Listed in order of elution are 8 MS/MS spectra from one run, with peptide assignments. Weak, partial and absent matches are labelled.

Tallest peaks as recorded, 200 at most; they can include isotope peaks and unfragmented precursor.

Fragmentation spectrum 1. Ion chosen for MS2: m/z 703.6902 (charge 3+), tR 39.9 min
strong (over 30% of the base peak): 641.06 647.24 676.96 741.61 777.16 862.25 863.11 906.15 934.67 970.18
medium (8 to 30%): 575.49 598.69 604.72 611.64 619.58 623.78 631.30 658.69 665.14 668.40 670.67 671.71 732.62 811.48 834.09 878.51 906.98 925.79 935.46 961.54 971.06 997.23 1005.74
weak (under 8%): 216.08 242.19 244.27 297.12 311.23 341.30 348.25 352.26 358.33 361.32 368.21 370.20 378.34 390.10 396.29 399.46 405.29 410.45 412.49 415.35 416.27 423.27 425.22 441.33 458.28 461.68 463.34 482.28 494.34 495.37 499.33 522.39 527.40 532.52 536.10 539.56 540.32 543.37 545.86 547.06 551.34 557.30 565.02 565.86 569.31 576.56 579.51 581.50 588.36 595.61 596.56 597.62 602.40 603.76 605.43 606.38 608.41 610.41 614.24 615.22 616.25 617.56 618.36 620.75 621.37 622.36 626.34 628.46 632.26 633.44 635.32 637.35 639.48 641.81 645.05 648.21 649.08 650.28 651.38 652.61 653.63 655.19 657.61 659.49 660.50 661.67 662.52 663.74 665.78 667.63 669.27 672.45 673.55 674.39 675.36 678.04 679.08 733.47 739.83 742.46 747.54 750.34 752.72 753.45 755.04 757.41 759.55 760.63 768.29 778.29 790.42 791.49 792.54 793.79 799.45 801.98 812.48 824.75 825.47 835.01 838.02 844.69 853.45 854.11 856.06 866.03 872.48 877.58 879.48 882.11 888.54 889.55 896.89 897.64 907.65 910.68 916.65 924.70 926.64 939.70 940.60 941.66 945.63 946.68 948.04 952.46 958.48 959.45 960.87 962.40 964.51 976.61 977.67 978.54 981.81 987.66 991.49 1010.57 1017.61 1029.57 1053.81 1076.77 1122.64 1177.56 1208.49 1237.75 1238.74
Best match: VAAGSGNAEN[+0.9840]GQLQHVTLVDK
ID confidence: 95%
Next best: none in contention
Chemical formula: C88H145N27O33
Calculated monoisotopic mass: 2108.0498 Da
Explained intensity: 44%
Residues the ladder does not order: G11-Q14, H15-K21
Fragment annotation: 242.19: b3; 575.49: y5 or y16^3; 604.72: y17^3; 619.58: y11^2; 641.06: b14-H2O^2; 647.24: y19^3; 670.67: y20^3; 676.96: y12^2; 732.62: y13-H2O^2; 741.61: y13^2; 757.41: b9; 777.16: y14^2; 811.48: y7; 812.48: y7+i; 834.09: y15^2; 862.25: y16^2; 906.15: y17^2; 934.67: y18^2; 970.18: y19^2; 1005.74: y20^2; 1237.75: y11

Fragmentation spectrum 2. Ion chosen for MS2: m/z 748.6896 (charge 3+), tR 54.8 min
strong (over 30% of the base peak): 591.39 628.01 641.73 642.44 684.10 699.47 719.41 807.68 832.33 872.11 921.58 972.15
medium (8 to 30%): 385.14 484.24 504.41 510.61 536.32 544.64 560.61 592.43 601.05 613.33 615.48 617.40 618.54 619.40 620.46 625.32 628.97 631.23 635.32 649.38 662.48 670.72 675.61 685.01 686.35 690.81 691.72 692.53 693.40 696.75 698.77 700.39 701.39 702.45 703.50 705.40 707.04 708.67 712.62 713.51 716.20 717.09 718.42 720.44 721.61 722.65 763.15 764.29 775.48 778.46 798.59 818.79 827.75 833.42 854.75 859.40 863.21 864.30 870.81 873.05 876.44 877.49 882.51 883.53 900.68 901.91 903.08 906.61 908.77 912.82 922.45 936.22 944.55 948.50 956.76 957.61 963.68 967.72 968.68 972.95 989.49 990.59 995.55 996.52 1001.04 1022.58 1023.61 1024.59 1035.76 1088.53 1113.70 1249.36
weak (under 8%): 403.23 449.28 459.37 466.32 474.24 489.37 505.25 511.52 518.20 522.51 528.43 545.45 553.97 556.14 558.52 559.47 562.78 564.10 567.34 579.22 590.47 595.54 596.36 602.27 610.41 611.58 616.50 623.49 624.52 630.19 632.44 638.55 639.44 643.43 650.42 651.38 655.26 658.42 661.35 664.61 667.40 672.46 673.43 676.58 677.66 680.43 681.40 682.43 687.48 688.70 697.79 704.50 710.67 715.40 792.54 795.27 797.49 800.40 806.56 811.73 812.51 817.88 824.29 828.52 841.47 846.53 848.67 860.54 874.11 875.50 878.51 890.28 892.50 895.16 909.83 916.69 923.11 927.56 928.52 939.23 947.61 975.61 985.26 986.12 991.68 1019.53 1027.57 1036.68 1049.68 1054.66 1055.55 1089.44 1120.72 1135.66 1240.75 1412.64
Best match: N[+0.9840]GETVEFVKDEYIQSDIEK
ID confidence: 98%
Next best: none in contention
Chemical formula: C98H150N22O38
Calculated monoisotopic mass: 2243.0481 Da
Explained intensity: 24%
Protein match: Thiolase protein-like protein (TCDM_04889, V5BK66)
Protein positions: 235-253
Residues the ladder does not order: N1-E3, K9-D10, D16-K19
Fragment annotation: 403.23: b4; 504.41: y4; 591.39: y5; 592.43: y5+i; 613.33: b6-H2O; 625.32: b11^2; 631.23: b6; 684.10: y11^2; 707.04: b12^2; 719.41: y6; 720.44: y6+i; 778.46: b7; 807.68: y13^2; 827.75: b14^2; 832.33: y7; 833.42: y7+i; 859.40: b8-H2O; 860.54: b8-H2O+i; 872.11: y14^2; 877.49: b8; 878.51: b8+i; 921.58: y15^2; 972.15: y16^2; 995.55: y8; 996.52: y8+i; 1120.72: b10; 1412.64: b12

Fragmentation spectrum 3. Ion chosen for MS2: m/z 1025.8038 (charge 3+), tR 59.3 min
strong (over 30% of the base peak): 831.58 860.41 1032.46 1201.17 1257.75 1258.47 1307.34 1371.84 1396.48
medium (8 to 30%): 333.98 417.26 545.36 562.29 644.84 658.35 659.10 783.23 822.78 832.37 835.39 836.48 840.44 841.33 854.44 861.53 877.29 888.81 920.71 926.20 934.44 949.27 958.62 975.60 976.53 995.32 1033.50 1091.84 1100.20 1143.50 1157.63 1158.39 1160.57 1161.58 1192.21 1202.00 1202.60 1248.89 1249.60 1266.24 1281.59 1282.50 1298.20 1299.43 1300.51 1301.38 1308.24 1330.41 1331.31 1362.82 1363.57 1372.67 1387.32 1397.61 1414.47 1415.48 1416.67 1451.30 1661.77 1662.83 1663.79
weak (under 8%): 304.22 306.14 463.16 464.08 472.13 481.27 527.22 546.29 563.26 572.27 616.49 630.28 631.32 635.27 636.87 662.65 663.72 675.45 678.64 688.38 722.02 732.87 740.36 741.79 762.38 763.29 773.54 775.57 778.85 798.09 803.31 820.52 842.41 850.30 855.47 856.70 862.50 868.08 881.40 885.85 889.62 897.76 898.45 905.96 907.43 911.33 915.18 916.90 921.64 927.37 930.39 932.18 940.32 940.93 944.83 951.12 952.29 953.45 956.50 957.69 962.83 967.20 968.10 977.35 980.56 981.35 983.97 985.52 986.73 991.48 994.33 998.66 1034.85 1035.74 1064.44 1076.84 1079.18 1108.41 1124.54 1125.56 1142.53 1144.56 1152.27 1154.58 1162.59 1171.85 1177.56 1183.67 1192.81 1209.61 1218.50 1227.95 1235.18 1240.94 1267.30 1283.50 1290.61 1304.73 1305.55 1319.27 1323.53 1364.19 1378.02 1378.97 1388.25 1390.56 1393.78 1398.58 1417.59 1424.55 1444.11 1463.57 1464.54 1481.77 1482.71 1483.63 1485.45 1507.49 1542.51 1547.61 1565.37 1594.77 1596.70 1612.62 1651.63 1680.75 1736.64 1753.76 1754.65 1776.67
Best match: FWEVISDEHGVDPT[-18.0106]GTYQGDSDLQLER
ID confidence: 55%
Next best: FWEVISDEHGVDPTGT[-18.0106]YQGDSDLQLER (prob. 30%); none of these (prob. 15%)
Too few site-determining ions to place the modification firmly.
Fragment annotation (top candidate): 304.22: y2; 306.14: a2; 333.98: b2; 417.26: y3; 463.16: b3; 527.22: y4-H2O; 545.36: y4; 546.29: y4+i; 562.29: b4; 563.26: b4+i; 658.35: y5; 762.38: b6; 783.23: y14^2; 831.58: y15^2; 860.41: y7; 861.53: y7+i; 877.29: b7 or b16^2; 888.81: y16^2; 958.62: b17^2; 1032.46: y9; 1033.50: y9+i; 1100.20: y20^2; 1142.53: y10-H2O; 1157.63: y21^2; 1160.57: y10; 1161.58: y10+i; 1201.17: y22^2; 1257.75: y23^2; 1266.24: b23^2; 1281.59: b11-H2O; 1298.20: y24-H2O^2; 1299.43: b11; 1300.51: b11+i; 1305.55: y11-H2O; 1307.34: y24^2; 1323.53: y11; 1330.41: b24^2; 1371.84: y25^2; 1396.48: b12-H2O; 1397.61: b12-H2O+i; 1414.47: b12; 1415.48: b12+i; 1424.55: y12; 1451.30: b26^2; 1594.77: b14; 1651.63: b15; 1661.77: y15; 1662.83: y15+i

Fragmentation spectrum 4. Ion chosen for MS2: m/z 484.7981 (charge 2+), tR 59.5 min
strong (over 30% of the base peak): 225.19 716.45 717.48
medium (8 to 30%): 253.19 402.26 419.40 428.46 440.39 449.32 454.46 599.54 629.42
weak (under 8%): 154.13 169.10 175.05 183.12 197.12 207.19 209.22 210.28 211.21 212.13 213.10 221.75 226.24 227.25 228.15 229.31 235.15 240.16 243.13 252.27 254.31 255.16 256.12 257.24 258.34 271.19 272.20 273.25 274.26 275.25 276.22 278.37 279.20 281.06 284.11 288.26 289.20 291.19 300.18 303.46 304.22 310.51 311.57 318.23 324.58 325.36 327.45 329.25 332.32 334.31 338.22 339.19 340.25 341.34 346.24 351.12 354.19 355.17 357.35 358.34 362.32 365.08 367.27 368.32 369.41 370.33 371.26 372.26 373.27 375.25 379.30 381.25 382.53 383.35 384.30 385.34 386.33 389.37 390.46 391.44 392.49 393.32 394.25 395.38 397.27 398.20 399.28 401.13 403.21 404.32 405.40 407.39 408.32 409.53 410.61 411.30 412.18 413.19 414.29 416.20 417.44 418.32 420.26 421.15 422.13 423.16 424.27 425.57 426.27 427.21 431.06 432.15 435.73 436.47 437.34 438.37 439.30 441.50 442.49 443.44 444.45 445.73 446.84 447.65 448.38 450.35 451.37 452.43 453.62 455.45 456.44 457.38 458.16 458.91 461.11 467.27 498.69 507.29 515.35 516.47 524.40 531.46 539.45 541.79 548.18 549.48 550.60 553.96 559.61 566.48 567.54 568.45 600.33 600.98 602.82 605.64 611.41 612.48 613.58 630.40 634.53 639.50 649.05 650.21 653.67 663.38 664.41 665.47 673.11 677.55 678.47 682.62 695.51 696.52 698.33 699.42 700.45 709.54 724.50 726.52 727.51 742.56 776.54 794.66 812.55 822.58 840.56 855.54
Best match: none found

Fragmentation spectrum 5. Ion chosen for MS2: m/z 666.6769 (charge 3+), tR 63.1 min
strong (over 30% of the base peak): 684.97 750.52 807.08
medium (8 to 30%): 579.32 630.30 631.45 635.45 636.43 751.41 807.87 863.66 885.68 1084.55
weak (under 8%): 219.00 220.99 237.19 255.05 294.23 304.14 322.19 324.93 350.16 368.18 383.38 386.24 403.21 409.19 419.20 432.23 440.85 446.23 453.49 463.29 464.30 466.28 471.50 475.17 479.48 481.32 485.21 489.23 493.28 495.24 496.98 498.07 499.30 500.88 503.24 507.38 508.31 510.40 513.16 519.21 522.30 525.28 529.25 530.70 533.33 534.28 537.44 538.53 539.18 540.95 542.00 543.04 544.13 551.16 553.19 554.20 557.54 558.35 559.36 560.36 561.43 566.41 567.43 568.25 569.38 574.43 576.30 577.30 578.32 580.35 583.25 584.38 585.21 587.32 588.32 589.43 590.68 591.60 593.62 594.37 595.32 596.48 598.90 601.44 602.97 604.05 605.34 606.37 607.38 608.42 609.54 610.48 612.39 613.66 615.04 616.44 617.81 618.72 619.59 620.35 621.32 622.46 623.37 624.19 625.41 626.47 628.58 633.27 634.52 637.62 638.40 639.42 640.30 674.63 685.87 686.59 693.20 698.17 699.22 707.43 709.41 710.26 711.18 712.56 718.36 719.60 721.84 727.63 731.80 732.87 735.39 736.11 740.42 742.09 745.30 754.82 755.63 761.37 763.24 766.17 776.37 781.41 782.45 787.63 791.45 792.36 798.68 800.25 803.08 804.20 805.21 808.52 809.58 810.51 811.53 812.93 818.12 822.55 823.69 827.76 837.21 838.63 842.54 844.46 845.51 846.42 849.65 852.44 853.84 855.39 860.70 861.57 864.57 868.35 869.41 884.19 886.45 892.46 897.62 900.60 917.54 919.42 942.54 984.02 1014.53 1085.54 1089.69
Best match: [+42.0106]-ETLLMVNAAAMAHQTLNK
ID confidence: 80%
Next best: none of these (prob. 20%)
Fragment annotation: 499.30: b4; 630.30: b5; 635.45: y12^2; 684.97: y13^2; 740.42: y6; 750.52: y14^2; 807.08: y15^2; 863.66: y16^2; 942.54: y8; 1084.55: y10; 1085.54: y10+i

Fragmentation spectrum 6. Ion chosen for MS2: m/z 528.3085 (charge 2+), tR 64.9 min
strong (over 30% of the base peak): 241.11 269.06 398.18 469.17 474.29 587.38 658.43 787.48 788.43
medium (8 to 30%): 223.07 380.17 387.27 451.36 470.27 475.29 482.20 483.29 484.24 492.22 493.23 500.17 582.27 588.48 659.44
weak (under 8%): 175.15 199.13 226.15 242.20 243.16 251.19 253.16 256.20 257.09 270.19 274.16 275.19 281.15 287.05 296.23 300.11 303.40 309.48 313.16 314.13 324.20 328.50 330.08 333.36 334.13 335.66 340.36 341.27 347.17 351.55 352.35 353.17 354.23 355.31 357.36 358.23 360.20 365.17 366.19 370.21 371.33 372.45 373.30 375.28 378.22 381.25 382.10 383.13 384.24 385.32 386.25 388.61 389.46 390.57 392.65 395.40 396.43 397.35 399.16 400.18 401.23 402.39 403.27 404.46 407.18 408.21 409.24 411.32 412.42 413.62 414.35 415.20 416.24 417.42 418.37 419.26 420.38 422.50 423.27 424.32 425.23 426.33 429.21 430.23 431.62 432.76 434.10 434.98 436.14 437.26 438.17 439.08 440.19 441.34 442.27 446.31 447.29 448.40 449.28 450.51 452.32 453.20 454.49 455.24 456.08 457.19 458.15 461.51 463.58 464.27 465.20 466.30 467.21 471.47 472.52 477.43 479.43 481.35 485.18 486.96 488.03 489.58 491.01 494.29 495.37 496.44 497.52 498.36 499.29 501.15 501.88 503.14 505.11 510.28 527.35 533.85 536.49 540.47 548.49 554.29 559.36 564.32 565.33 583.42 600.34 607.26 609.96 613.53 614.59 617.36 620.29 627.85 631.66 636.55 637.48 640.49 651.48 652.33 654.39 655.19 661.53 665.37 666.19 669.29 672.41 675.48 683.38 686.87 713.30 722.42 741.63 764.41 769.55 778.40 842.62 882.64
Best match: [+26.0157]-ELEAISLVR
ID confidence: 75%
Next best: none of these (prob. 25%)
Fragment annotation: 175.15: y1; 241.11: a2; 251.19: b2-H2O; 269.06: b2; 274.16: y2; 380.17: b3-H2O; 381.25: b3-H2O+i; 387.27: y3; 398.18: b3; 399.16: b3+i; 469.17: b4; 470.27: b4+i; 474.29: y4; 475.29: y4+i; 564.32: b5-H2O; 582.27: b5; 583.42: b5+i; 587.38: y5; 588.48: y5+i; 658.43: y6; 659.44: y6+i; 669.29: b6; 764.41: b7-H2O; 787.48: y7; 788.43: y7+i

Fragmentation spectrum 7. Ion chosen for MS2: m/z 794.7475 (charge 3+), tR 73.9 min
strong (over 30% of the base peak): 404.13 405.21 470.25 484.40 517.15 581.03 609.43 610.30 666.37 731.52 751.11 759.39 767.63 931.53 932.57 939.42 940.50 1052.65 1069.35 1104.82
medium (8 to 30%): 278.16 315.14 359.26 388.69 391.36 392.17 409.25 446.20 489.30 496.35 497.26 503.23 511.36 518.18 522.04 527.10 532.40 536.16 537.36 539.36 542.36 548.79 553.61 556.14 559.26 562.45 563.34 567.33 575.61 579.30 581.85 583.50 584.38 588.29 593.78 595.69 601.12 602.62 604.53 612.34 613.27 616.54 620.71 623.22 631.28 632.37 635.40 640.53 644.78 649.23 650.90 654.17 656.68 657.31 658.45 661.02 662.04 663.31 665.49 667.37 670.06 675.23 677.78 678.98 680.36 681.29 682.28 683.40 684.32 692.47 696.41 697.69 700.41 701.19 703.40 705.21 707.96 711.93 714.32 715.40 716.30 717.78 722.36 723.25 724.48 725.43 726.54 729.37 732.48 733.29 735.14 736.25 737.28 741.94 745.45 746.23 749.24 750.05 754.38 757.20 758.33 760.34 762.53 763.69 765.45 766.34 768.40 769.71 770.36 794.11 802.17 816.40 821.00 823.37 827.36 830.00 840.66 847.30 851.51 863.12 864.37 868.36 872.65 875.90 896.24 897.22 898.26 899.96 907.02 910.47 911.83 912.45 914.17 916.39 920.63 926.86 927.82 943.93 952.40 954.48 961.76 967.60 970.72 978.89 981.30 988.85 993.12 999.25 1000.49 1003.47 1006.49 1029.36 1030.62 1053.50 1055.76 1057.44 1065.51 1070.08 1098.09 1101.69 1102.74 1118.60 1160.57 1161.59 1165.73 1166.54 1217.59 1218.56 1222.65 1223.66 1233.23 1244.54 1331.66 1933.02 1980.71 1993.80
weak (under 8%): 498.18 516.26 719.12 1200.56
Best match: [+26.0157]-LLQQNMNAILGPGC[+57.0215]DVTTALAR
ID confidence: 35%
Next best: none of these (prob. 65%)
Fragment annotation: 359.26: y3; 470.25: b8^2; 581.03: y11^2; 609.43: y12^2; 632.37: y6; 731.52: y7; 754.38: b6; 868.36: b7; 939.42: b8; 940.50: b8+i; 1006.49: y9; 1052.65: b9; 1053.50: b9+i; 1065.51: y20^2; 1069.35: b20^2; 1104.82: b21^2; 1160.57: y11; 1161.59: y11+i; 1165.73: b10; 1166.54: b10+i; 1200.56: y12-NH3; 1217.59: y12; 1218.56: y12+i; 1222.65: b11

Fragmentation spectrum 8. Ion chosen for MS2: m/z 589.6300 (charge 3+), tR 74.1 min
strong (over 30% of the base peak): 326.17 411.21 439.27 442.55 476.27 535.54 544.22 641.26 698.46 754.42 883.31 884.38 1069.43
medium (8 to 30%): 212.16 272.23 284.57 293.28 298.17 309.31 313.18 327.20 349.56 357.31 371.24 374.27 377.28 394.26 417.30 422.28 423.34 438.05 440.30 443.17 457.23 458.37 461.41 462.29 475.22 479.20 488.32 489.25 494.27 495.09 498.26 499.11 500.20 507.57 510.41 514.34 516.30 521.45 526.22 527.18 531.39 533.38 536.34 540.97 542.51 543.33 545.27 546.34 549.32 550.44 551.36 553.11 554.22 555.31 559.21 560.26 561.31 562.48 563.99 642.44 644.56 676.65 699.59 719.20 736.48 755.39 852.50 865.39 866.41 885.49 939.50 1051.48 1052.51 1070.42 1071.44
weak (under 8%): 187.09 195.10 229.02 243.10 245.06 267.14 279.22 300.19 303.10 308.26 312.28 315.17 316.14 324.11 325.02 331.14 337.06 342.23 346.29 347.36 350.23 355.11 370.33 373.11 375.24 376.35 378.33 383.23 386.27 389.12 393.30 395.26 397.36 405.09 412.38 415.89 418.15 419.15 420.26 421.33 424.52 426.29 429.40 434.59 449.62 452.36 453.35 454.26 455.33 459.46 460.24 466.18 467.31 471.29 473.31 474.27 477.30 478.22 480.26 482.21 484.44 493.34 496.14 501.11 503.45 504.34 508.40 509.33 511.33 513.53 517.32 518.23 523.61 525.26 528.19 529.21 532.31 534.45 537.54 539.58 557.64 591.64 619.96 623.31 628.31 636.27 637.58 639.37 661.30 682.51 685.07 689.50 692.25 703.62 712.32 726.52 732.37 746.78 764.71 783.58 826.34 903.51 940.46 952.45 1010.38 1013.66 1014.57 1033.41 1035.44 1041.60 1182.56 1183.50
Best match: [+42.0106]-NSSYFIEWIPNNIK
ID confidence: 90%
Next best: none in contention
Chemical formula: C83H119N19O24
Calculated monoisotopic mass: 1765.8675 Da
Explained intensity: 25%
Residues the ladder does not order: N1-S3, N12-K14
Fragment annotation: 303.10: a3; 331.14: b3; 374.27: y3; 375.24: y3+i; 442.55: b7^2 or y7^2; 476.27: b4-H2O; 477.30: b4-H2O+i; 488.32: y4; 494.27: b4; 507.57: y8^2; 535.54: b8^2; 563.99: y9^2; 641.26: b5; 642.44: b5+i; 698.46: y6; 699.59: y6+i; 754.42: b12^2 or b6; 865.39: b7-H2O; 883.31: b7; 1051.48: b8-H2O; 1069.43: b8; 1070.42: b8+i; 1182.56: b9; 1183.50: b9+i

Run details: Sampled organism(s): Trypanosoma cruzi Dm28c. Conditions of this sample: strain: Dm28c; genotype: wild type. Cleaved with trypsin. Acquisition was done on LTQ Orbitrap XL ETD. Fragments were measured at unit resolution, so match them within 0.5 m/z.